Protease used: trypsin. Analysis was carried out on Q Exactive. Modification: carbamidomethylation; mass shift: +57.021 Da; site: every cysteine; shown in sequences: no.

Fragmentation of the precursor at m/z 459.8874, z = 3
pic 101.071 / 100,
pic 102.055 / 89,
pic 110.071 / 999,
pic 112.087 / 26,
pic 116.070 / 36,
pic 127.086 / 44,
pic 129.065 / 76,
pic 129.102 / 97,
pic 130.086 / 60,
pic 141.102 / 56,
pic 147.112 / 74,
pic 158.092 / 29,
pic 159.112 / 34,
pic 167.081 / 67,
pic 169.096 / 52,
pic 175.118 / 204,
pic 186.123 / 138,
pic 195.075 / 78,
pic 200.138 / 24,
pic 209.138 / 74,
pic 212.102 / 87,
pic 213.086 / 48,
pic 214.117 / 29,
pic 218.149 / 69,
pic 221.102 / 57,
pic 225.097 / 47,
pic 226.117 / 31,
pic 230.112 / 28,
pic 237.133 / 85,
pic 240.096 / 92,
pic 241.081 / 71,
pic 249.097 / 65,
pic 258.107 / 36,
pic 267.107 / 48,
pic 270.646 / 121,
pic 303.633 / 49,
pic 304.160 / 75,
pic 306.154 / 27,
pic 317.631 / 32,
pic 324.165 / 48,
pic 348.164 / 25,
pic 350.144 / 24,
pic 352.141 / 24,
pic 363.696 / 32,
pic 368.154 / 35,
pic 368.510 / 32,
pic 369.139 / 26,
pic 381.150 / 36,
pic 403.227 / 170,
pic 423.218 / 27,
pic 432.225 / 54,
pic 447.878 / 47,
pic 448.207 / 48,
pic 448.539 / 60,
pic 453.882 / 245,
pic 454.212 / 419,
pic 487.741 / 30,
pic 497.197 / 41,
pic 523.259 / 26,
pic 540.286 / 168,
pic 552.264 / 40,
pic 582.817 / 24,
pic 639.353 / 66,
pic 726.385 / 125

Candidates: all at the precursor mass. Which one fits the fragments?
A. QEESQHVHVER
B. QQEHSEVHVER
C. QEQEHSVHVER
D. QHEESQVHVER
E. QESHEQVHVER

Selected: C, QEQEHSVHVER. Matched b and y ions: 7 for A, 6 for B, 10 for C, 6 for D and 7 for E.

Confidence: very high, 99%
Peak identities: 110.071 H immonium; 454.212 parent-17^3+; 453.882 parent-18^3+; 175.118 y1; 403.227 y3; 540.286 y4; 726.385 y6; 270.646 y4^2+; 101.071 a1; 240.096 b2-18; 102.055 E immonium; 237.133 internal VH; 304.160 y2; 209.138 internal VH-28; 241.081 b2-17; 639.353 y5; 249.097 internal EH-18; 432.225 y7^2+; 324.165 internal HSV; 267.107 internal EH; 225.097 internal HS; 497.197 b4-18; 552.264 y9-17^2+; 258.107 b2; 368.154 b3-18; 363.696 y6^2+; 317.631 b5-18^2+; 487.741 y8-18^2+; 158.092 y1-17; 230.112 a2; 306.154 internal HSV-18; 423.218 y7-18^2+; 112.087 R-17 immonium; 523.259 y4-17; 369.139 b3-17